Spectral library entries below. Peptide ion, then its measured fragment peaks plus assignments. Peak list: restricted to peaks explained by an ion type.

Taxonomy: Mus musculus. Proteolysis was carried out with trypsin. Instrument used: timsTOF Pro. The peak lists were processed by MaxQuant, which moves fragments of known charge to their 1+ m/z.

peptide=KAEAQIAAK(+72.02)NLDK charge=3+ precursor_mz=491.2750
329.181	2	b3
356.703	9	b7++
375.222	2	y3
400.217	9	b4
416.233	3	y7++
489.264	7	y4
511.245	7	b5-NH3
528.276	73	b5
549.303	3	b10++
563.807	2	y10-NH3++
624.331	4	b6-NH3
641.361	41	b6
689.380	29	y5
695.372	5	b7-NH3
712.397	20	b7
743.394	6	y6-NH3
760.420	100	y6
783.436	7	b8
831.456	68	y7
944.540	13	y8
Chance of being right: 90%

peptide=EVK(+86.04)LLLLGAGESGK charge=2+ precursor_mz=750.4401
425.239	44	b3-H2O
443.252	33	b3
477.229	15	y5
538.325	39	b4-H2O
548.271	6	y6
556.334	20	b4
605.290	93	y7
641.426	5	a5
651.403	41	b5-H2O
669.420	37	b5
718.374	95	y8
741.438	3	precursor-H2O++
764.495	13	b6-H2O
782.498	16	b6
831.456	90	y9
877.572	4	b7-H2O
895.586	5	b7
934.600	4	b8-H2O
944.541	100	y10
1023.636	3	b9
1039.629	2	y11-H2O
1057.631	37	y11
1253.747	4	y12-H2O
1271.760	32	y12
1499.871	29	precursor
Chance of being right: 90%